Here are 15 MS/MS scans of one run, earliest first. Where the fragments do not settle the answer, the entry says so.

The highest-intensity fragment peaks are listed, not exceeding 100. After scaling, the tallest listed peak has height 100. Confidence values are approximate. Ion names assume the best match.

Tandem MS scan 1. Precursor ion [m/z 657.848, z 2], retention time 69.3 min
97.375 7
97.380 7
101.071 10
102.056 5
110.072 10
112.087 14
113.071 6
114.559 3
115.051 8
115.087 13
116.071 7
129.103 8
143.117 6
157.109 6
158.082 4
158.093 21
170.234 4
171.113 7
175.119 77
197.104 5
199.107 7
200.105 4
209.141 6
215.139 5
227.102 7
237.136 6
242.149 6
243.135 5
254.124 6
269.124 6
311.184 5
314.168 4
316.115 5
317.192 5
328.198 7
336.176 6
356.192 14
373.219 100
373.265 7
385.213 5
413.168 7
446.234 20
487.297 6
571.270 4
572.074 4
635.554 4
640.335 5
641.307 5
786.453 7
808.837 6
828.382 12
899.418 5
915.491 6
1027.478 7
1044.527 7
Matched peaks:
101.071	imm. Q
102.056	imm. E
112.087	imm. R-NH3
115.051	b2
157.109	y1-H2O
158.093	y1-NH3
175.119	y1
254.124	b3-NH3
314.168	LEA internal
316.115	EEG internal
385.213	y7-NH3++
487.297	y4
786.453	y7
828.382	b8
899.418	b9
915.491	y8
1027.478	b10
1044.527	y9
Potential peptides:
1. GGREEGLEAQLR: 0.99
Cleavages seen: 8 of 11
Order not shown by the fragments: G6-E8

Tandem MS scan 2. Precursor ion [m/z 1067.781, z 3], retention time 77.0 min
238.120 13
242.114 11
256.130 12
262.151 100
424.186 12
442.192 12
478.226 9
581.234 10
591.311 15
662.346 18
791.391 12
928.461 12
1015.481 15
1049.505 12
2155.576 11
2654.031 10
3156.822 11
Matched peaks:
238.120	PGT-H2O internal
242.114	GSP internal
256.130	PGT internal
262.151	y2
442.192	PGTAD internal
478.226	y4
591.311	y5
662.346	y6
791.391	y7
1015.481	y9
Potential peptides:
1. SGSPGTADTSGMDYNEGGGAGGAGMSHEAITDSR selected as M+1: 0.50
2. SGSPGTADTSGMDYN[Deamidated]EGGGAGGAGMSHEAITDSR: 0.05
3. another sequence or form: 0.45

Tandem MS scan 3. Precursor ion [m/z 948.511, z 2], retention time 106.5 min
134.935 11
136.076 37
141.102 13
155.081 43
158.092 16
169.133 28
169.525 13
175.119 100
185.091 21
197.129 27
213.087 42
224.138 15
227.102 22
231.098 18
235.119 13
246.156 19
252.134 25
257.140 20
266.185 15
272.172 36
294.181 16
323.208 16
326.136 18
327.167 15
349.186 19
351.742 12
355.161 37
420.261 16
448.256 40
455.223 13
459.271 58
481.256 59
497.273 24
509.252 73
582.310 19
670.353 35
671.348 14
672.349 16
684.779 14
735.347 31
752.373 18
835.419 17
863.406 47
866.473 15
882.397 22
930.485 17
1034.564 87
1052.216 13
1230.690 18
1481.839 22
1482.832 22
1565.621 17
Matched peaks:
158.092	y1-NH3
175.119	y1
246.156	y2
252.134	PGP internal
294.181	PPV internal
327.167	ASPA internal
349.186	PGPP internal
448.256	PGPPV internal
455.223	y4-NH3
670.353	y6
866.473	y8
1034.564	y10
1230.690	y12
Potential peptides:
1. SASPAPGPPVPAPVPTPEAR selected as M+1: 0.90
Cleavages seen: 6 of 19
Order not shown by the fragments: S1-P8, P9-V10, P11-A12, P13-V14, P15-E18

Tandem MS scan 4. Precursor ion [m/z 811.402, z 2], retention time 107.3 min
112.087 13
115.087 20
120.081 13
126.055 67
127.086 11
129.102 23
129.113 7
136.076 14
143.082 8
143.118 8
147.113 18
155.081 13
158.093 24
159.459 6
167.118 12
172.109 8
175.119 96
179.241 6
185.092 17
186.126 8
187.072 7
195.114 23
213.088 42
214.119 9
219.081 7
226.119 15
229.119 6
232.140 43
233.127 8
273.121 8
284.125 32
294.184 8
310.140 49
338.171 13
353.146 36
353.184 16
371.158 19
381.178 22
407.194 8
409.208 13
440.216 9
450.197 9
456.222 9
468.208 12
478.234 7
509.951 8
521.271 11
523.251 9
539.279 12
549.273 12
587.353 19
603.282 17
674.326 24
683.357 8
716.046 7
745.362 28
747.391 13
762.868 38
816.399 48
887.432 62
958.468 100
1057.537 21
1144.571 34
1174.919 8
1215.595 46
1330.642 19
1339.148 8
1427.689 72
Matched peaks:
112.087	imm. R-NH3
115.087	AA-CO internal
129.113	imm. R
143.082	AA internal
158.093	y1-NH3
167.118	a2
175.119	y1
185.092	PD-CO internal
187.072	DA internal
195.114	b2
213.088	PD internal
214.119	AAA internal
232.140	y2
284.125	PDA internal
310.140	PPD internal
371.158	PDAS internal
381.178	PPDA internal
407.194	b4
468.208	PPDAS internal
478.234	b5
603.282	y7
674.326	y8
745.362	y9
762.868	y18++
816.399	y10
887.432	y11
958.468	y12
1057.537	y13
1144.571	y14
1215.595	y15
1330.642	y16
1427.689	y17
Potential peptides:
1. PPPDASVAAAAAGGGAEGR: 0.99
Cleavages seen: 14 of 18
Order not shown by the fragments: G13-E17

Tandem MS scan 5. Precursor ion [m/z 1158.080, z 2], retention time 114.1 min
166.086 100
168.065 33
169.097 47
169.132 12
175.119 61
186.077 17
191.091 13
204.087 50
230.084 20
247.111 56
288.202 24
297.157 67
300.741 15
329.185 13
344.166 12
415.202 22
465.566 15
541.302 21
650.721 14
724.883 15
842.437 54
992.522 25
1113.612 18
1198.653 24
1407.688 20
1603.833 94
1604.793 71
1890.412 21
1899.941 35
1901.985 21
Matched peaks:
175.119	y1
247.111	b2
297.157	PAQ internal
344.166	b3
415.202	b4
992.522	y9
1407.688	y13
1603.833	y15
1899.941	y18
Potential peptides:
1. VM[Oxidation]PAPAQPVSEAQSAISFQPSR selected as M+1: 0.85
2. another sequence or form: 0.15
Cleavages seen: 7 of 21
Order not shown by the fragments: V1-M2, P5-Q7, P8-V9, S10-Q13, S14-S21

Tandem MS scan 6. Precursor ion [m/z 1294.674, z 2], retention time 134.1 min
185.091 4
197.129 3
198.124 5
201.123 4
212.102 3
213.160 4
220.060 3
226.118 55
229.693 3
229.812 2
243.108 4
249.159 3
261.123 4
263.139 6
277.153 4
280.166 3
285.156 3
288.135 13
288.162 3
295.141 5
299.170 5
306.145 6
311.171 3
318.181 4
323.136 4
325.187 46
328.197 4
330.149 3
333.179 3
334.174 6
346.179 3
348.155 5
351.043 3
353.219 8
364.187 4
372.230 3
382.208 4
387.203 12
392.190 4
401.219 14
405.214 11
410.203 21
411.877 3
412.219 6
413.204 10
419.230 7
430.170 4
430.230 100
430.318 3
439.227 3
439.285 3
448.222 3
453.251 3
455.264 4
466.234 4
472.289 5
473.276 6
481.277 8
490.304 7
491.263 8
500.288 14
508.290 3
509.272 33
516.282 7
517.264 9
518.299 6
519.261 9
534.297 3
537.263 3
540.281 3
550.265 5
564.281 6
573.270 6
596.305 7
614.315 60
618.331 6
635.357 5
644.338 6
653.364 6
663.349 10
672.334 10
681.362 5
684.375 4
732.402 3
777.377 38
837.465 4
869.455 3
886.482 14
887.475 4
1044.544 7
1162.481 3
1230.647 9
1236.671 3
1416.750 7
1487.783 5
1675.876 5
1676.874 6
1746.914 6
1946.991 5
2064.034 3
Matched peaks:
243.108	b4
508.290	b7-H2O
618.331	y5-NH3
635.357	y5
732.402	y6
869.455	y8-NH3
886.482	y8
1044.544	y10
1230.647	y12
1416.750	y14
1487.783	y15
1675.876	y17
1676.874	y17 isotope
1746.914	y18
1946.991	y20
Potential peptides:
1. GAGGLGLDAEASTASVSVSAPGPPLSYR selected as M+1: 0.90
Cleavages seen: 11 of 27
Order not shown by the fragments: G1-G4, L5-D8, A9-E10, S12-T13, S15-V16, S17-V18, S19-A20, P21-G22, P24-R28

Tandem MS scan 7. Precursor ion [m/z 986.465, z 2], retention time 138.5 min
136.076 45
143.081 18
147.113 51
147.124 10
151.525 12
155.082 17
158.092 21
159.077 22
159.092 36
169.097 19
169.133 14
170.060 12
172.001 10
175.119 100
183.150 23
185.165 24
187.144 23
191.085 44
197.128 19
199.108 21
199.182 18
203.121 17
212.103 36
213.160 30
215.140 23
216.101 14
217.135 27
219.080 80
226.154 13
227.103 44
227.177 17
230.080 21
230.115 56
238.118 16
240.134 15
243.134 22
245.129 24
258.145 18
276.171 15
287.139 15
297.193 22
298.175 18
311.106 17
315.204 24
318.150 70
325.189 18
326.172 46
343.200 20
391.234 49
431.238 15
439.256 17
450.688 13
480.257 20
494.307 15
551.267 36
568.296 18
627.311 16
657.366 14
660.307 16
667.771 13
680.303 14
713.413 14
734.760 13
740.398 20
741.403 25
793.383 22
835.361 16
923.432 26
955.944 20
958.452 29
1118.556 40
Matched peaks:
136.076	imm. Y
147.113	y1
212.103	b3-H2O
230.115	b3
276.171	y2-H2O
315.204	a4
325.189	b4-H2O
326.172	PEV internal
343.200	b4
391.234	y3
439.256	PEVL internal
551.267	y4
568.296	PEVLE internal
660.307	y11-NH3++
680.303	y5
793.383	y6
835.361	b8-H2O
1118.556	y9
Potential peptides:
1. AGTLEYM[Oxidation]APEVLEC[Carbamidomethyl]PFK selected as M+1: 0.99
Cleavages seen: 8 of 16
Order not shown by the fragments: A1-T3, E5-A8, P9-V11, P15-F16

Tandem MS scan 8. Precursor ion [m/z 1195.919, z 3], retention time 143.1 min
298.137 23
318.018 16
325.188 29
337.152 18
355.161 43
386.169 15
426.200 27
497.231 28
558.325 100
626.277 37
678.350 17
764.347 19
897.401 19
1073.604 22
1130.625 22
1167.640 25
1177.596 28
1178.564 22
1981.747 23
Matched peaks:
325.188	PAGV internal
355.161	PAGE internal
426.200	PAGEA internal
497.231	b6
558.325	y6
626.277	b7
897.401	b10
1073.604	y11
1130.625	y12
Potential peptides:
1. EAAPAGEAAEPAVESTATAEEATSAAAGPASFLPAGVSK selected as M+1: 0.60
2. another sequence or form: 0.40

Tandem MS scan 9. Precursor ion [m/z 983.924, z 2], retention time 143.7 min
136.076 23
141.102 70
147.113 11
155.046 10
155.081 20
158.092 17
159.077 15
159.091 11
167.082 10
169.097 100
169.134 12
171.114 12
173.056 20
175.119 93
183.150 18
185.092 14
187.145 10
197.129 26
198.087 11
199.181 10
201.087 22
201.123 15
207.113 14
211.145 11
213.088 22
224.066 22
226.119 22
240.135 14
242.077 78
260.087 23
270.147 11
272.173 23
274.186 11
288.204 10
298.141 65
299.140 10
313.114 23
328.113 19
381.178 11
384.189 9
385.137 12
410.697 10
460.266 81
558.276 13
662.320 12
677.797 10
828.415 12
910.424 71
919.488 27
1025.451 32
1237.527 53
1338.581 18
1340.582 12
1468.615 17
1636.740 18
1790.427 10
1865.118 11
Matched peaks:
141.102	AP-CO internal
155.046	b2-H2O
158.092	y1-NH3
159.077	SA internal
159.091	imm. W
169.097	AP internal
173.056	b2
175.119	y1
185.092	PD-CO internal
201.087	AE internal
213.088	PD internal
240.135	APA internal
242.077	b3-H2O
260.087	b3
274.186	y2
298.141	PAE internal
313.114	b4-H2O
328.113	PDD internal
385.137	PDDG internal
460.266	y3
910.424	y7
1025.451	y8
1237.527	y10
1338.581	y11
Potential peptides:
1. DGSAPAETPDDGMFDWVR selected as M+1: 0.99
Cleavages seen: 9 of 17
Order not shown by the fragments: D1-G2, A4-E7, P9-D10, G12-D15

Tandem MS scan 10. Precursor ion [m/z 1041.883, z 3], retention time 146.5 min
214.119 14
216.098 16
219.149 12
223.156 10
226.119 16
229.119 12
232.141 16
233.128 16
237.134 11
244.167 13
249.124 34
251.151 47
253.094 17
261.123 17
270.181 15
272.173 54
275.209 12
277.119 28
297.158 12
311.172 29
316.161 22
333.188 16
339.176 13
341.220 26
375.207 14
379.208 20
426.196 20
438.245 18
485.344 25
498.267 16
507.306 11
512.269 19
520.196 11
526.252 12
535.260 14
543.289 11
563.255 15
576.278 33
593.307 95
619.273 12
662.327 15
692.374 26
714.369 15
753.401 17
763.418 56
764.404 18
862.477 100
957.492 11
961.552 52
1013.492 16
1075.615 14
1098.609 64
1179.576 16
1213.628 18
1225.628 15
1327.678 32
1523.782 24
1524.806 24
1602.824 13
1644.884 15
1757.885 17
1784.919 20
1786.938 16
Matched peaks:
214.119	VN internal
223.156	LH-CO internal
232.141	y2
233.128	PY-CO internal
237.134	HV internal
249.124	FE-CO internal
251.151	LH internal
253.094	DH internal
261.123	PY internal
270.181	VVA internal
277.119	FE internal
297.158	y5++
311.172	NPV internal
316.161	y3-NH3
333.188	y3
375.207	LFN internal
379.208	GALH internal
563.255	PVNDH internal
576.278	y5-NH3
593.307	y5
662.327	PVNDHV internal
692.374	y6
753.401	y14-H2O++
763.418	y7
862.477	y8
961.552	y9
1098.609	y10
1213.628	y11
1225.628	b11
1327.678	y12
1523.782	y14
1784.919	y16
Potential peptides:
1. LVFEDDKGALHLFNPVNDHVVAVPYTGR selected as M+1: 0.90
Cleavages seen: 13 of 27
Order not shown by the fragments: L1-H11, F13-N14, P15-V16, P24-Y25, G27-R28

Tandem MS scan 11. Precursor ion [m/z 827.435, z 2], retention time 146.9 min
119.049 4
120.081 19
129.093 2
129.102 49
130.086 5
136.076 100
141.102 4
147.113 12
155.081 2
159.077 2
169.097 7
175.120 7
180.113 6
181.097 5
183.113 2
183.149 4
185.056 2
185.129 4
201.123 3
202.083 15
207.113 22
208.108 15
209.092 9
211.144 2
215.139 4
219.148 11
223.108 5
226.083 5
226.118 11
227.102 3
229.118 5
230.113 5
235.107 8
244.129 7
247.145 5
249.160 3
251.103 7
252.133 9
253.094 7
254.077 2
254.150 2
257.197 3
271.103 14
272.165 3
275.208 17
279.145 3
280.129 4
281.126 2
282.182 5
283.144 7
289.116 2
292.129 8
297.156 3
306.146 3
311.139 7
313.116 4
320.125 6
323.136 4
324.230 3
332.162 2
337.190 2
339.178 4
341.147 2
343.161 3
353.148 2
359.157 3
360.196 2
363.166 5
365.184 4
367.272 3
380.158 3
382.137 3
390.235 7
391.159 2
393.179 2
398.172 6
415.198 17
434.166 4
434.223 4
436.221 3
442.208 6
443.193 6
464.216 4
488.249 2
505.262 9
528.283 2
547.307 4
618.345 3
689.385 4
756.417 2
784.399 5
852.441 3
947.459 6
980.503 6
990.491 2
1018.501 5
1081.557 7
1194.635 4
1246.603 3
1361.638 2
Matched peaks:
129.102	y1-H2O
130.086	y1-NH3
136.076	imm. Y
147.113	y1
208.108	b2-H2O
209.092	b2-NH3
226.118	b2
230.113	TGA internal
257.197	y2-H2O
275.208	y2
279.145	b3-H2O
280.129	b3-NH3
292.129	GAY internal
297.156	b3
306.146	AYA internal
332.162	PAY internal
359.157	DDK internal
363.166	GAYA internal
390.235	y3
393.179	TGAY internal
442.208	b4-H2O
443.193	b4-NH3
505.262	y4
618.345	y5
689.385	y6
784.399	b8-H2O
852.441	y7
947.459	b9-H2O
980.503	y9
1018.501	b10-H2O
1081.557	y10
1194.635	y11
1246.603	b12-H2O
1361.638	b13-H2O
Potential peptides:
1. QPAYLTGAYAIDDKK: 0.99
Cleavages seen: 12 of 14
Order not shown by the fragments: Q1-P2, G7-A8

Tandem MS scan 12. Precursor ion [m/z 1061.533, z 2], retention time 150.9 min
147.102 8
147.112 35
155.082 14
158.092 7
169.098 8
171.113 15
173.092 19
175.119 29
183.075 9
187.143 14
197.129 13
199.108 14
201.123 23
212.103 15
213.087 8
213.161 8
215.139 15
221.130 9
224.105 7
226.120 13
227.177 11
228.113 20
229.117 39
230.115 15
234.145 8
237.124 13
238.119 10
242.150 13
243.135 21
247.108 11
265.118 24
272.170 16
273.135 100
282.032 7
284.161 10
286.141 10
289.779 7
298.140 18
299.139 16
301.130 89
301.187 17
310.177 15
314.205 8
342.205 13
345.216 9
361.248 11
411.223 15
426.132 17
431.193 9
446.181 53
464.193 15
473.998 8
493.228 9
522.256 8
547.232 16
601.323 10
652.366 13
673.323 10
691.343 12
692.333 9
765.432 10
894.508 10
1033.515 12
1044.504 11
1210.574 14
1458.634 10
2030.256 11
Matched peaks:
147.112	y1
273.135	a2
286.141	PTS internal
301.130	b2
310.177	y2
411.223	y3
446.181	b3-H2O
464.193	b3
493.228	SYLE internal
522.256	y4-NH3
547.232	b4-H2O
652.366	y5
Potential peptides:
1. HYYTTPTSYLELIQTYK selected as M+1: 0.90
Cleavages seen: 6 of 16
Order not shown by the fragments: H1-Y2, T4-L12, I13-Q14

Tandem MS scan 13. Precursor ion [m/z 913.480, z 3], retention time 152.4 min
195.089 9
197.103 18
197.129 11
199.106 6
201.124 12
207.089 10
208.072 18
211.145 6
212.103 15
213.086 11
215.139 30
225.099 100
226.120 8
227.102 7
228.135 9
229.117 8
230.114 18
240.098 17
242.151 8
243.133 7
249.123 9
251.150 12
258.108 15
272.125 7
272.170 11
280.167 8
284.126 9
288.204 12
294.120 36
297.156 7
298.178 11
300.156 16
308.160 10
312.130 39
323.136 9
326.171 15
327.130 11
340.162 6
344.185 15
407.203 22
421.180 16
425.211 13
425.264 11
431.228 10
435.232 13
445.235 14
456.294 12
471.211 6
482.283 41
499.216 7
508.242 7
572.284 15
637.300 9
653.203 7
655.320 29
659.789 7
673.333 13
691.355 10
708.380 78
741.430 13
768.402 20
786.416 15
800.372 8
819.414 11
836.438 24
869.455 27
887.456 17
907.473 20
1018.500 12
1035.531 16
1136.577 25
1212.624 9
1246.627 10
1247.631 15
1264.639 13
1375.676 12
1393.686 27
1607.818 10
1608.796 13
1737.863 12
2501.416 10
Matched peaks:
195.089	GH internal
197.103	a2
197.129	TI-H2O internal
199.106	PE-CO internal
201.124	SI internal
207.089	b2-H2O
212.103	QT-H2O internal
215.139	TI internal
225.099	b2
226.120	QP internal
227.102	PE internal
230.114	QT internal
240.098	EQ-H2O internal
243.133	IE internal
249.123	FT internal
251.150	HI internal
258.108	EQ internal
284.126	PEG internal
288.204	y2
294.120	b3-H2O
297.156	AQP internal
312.130	b3
407.203	b4-H2O
425.211	b4
425.264	y3
435.232	b8-H2O++
445.235	y8-H2O++
482.283	y4
572.284	b5
655.320	b6-H2O
673.333	b6
691.355	y6-NH3
708.380	y6
768.402	b7-H2O
786.416	b7
819.414	y7-NH3
836.438	y7
869.455	b8-H2O
887.456	b8
907.473	y8
1018.500	y9-NH3
1035.531	y9
1136.577	y10
1212.624	b11-H2O
1246.627	y11-H2O
1247.631	y11-NH3
1264.639	y11
1375.676	y12-H2O
1393.686	y12
1607.818	y14
Potential peptides:
1. SHSIFTITIETIEQTQAQPEGHIR selected as M+2: 0.99
Cleavages seen: 18 of 23
Order not shown by the fragments: S1-H2, I9-E10, T11-I12, P19-E20, I23-R24

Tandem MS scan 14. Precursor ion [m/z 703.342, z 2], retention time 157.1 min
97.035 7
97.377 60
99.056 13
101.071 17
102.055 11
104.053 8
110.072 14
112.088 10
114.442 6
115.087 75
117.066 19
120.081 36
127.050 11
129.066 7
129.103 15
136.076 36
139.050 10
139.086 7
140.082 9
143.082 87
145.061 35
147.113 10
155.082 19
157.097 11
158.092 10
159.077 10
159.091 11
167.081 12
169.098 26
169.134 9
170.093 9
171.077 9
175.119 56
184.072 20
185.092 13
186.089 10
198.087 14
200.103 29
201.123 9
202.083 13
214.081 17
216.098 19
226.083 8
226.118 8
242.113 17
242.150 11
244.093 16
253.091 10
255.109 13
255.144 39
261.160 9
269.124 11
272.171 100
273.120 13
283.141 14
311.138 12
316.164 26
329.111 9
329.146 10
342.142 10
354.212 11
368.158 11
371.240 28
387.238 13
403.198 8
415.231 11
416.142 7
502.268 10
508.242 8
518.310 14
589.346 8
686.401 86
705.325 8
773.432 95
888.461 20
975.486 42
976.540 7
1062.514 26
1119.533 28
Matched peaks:
101.071	AG-CO internal
112.088	imm. R-NH3
115.087	a2
117.066	GS-CO internal
120.081	imm. F
127.050	GS-H2O internal
129.066	AG internal
143.082	b2
145.061	GS internal
157.097	SP-CO internal
158.092	y1-NH3
167.081	SP-H2O internal
169.098	PA internal
175.119	y1
184.072	GSG-H2O internal
185.092	SP internal
198.087	AGS-H2O internal
200.103	b3
202.083	GSG internal
216.098	AGS internal
255.144	y2-NH3
269.124	b4-H2O
272.171	y2
273.120	AGSG internal
316.164	PAF internal
354.212	y3-NH3
371.240	y3
403.198	SPAF internal
415.231	PAFV internal
518.310	y4
589.346	y5
686.401	y6
773.432	y7
888.461	y8
975.486	y9
1062.514	y10
1119.533	y11
Potential peptides:
1. AAGSGSSDSPAFVPR: 0.99
Cleavages seen: 13 of 14
Order not shown by the fragments: none

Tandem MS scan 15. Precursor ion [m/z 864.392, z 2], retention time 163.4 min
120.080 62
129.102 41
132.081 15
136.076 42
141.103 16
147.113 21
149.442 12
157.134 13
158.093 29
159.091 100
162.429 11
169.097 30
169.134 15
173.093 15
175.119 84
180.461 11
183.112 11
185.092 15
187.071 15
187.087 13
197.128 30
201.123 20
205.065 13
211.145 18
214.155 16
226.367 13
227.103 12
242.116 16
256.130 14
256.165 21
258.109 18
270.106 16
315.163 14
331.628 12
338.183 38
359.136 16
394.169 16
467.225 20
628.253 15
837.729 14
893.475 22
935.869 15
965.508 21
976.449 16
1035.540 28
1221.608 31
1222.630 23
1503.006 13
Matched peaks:
136.076	imm. Y
158.093	y1-NH3
159.091	imm. W
175.119	y1
256.165	AAL internal
258.109	GEA internal
338.183	y2
359.136	b3
467.225	y3
893.475	y7
1035.540	y9
1221.608	y11
Potential peptides:
1. DGWM[Oxidation]GEAAALLEEYR selected as M+1: 0.99
Cleavages seen: 7 of 14
Order not shown by the fragments: D1-W3, G5-E6, A9-E12

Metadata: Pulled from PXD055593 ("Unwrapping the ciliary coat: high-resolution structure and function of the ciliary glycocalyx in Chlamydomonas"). Sample origin: Chlamydomonas reinhardtii. The study characterises the ciliary glycocalyx of Chlamydomonas reinhardtii, whose main component is the mucin-like glycoprotein FMG1B, using cryo-EM, cryo-ET and proteomics, and compares wild type with fmg1b and fmg1a-fmg1b mutants. The runs deposited here are in-source CID LC-MS/MS analyses of isolated cilia from the wild-type strain, used to identify N-glycosites of FMG1B. The sample: strain: M32; genotype: wild type; material: isolated cilia. The protease here was trypsin. Tandem mass spectra were obtained on Q Exactive HF by means of HCD fragmentation.